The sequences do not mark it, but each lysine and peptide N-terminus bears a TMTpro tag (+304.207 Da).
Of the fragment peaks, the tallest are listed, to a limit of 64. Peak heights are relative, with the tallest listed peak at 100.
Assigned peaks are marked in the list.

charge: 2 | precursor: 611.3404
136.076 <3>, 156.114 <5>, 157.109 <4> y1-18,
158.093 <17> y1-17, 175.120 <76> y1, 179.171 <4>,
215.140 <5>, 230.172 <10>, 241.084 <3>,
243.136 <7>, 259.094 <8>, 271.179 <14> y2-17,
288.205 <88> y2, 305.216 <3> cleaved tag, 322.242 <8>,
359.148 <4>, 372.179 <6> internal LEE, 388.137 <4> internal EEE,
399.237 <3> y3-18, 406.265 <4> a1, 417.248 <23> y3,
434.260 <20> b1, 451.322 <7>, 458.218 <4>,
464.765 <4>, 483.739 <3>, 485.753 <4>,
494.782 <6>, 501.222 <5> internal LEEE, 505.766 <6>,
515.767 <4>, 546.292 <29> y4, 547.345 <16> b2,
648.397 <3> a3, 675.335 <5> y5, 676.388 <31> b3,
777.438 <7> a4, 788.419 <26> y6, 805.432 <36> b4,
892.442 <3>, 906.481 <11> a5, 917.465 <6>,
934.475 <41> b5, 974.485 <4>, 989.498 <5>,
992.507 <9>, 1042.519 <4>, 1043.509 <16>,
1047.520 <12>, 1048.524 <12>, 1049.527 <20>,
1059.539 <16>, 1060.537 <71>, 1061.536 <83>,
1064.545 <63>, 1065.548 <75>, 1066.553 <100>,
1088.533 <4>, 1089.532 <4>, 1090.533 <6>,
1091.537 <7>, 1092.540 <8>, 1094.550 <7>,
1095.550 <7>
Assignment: ELEEELR
Match probability: 0.99
Formula: C46[13C]7H89N11[15N]2O19
Monoisotopic mass: 1220.6573 Da
Explained intensity: 43%
Cleavages seen: 6 of 6
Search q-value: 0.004
Source protein: C-Jun-amino-terminal kinase-interacting protein 4 (Spag9, Q58A65)
Position in protein: 468-474
Observed mass: 1220.666 Da

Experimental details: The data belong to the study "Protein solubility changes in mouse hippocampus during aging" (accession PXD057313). Organism of origin: Mus musculus. Enzyme used for proteolysis: trypsin. The fragmentation method was HCD, and the measurements were made on Orbitrap Exploris 480.